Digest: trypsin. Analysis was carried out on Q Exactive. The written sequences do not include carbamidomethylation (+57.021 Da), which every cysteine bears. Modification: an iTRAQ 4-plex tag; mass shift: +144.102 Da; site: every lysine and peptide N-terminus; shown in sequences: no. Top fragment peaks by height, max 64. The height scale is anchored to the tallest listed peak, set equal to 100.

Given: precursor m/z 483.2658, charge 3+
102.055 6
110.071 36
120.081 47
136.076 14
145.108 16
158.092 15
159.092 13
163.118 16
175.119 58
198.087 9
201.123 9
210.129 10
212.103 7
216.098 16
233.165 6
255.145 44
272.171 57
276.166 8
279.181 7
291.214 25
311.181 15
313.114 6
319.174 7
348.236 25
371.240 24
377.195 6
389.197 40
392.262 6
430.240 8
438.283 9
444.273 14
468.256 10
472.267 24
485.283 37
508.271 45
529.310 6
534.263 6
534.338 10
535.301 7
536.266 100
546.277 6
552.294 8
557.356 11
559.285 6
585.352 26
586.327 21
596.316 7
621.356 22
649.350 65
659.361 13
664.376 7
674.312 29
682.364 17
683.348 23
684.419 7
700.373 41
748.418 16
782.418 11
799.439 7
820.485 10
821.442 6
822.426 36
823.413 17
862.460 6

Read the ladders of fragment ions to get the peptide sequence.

Precursor neutral mass is 1446.776 Da (m/z 483.2658, charge state 3+).

y ions, from the C-terminus, starting at water plus a proton (19.018):
y1 175.119: +156.101 = R
y2 272.171: +97.052 = P
y3 371.240: +99.069 = V
y4 485.283: +114.043 = N
y5 586.327: +101.044 = T
y6 700.373: +114.046 = N
y7 799.439: +99.066 = V
Step from the last y ion to MH+: 648.34 = a gap that this step does not resolve

Stepping through the b ions from the N-terminus, beginning from a proton (1.007):
b2 389.197: +388.190 = a gap that could be D + E, or M(+15.99) + P, after taking off the terminal +144.10
b3 536.266: +147.069 = F
b4 649.350: +113.084 = L/I
b5 748.418: +99.068 = V
b6 862.460: +114.042 = N

Combined: <gap 388.190>FLVNTNVPR. These steps give only the mass of each gap. Mass does not tell L from I, so L stands for either.

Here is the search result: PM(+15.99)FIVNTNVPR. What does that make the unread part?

388.190: (+144.10)-PM(+15.99), 388.190 by calculation
Total: 1446.778 Da calculated, 1446.776 Da from the precursor.

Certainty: 0.99
Fragment matches:
  120.081 imm(F)
  145.108 cleaved tag
  158.092 y1-NH3
  175.119 y1
  198.087 int NT-H2O
  216.098 int NT
  255.145 y2-NH3
  272.171 y2
  371.240 y3
  389.197 b2
  468.256 y4-NH3
  472.267 b3-CH4SO
  485.283 y4
  508.271 a3
  536.266 b3
  585.352 b4-CH4SO
  586.327 y5
  621.356 a4
  649.350 b4
  682.364 y6-H2O
  683.348 y6-NH3
  684.419 b5-CH4SO
  700.373 y6
  748.418 b5
  782.418 y7-NH3
  799.439 y7
  862.460 b6